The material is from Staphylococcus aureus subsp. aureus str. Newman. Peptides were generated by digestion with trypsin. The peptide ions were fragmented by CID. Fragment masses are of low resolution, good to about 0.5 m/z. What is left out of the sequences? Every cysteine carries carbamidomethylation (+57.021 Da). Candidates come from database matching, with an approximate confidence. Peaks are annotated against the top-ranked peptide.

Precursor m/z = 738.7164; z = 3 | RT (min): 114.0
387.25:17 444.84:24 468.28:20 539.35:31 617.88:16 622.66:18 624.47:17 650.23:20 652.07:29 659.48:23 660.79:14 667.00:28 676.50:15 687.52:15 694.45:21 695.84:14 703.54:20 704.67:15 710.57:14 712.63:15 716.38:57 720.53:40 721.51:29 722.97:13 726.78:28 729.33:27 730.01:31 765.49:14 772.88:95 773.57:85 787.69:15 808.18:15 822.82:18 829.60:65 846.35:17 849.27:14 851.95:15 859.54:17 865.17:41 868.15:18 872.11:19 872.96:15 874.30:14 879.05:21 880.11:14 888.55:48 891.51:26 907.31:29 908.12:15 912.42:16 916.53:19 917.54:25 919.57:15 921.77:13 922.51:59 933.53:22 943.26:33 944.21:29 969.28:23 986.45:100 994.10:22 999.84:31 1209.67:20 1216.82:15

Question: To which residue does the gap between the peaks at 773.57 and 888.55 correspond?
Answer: The interval measures 114.98 and matches aspartate (D), residue mass 115.03.

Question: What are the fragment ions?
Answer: y6 (676.50), y7 (773.57), y7^2 (387.25), y8 (888.55), y8^2 (444.84), y12^2 (659.48), y13^2 (716.38), y14^2 (772.88), y15^2 (829.60), y16^2 (865.17), y17^2 (922.51), y19^2 (986.45), b18^2 (919.57), b19^2 (969.28), b5-H2O (468.28), b8-H2O (765.49)

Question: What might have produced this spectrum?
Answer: ELGADAIINSKDVDPVAEVMK
Reliability: 0.99

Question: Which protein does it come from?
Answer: Alcohol dehydrogenase (adh, Q99W07), residues 204 to 224.

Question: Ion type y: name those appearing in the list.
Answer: y6, y7, y8, y12, y13, y14, y15, y16, y17 and y19.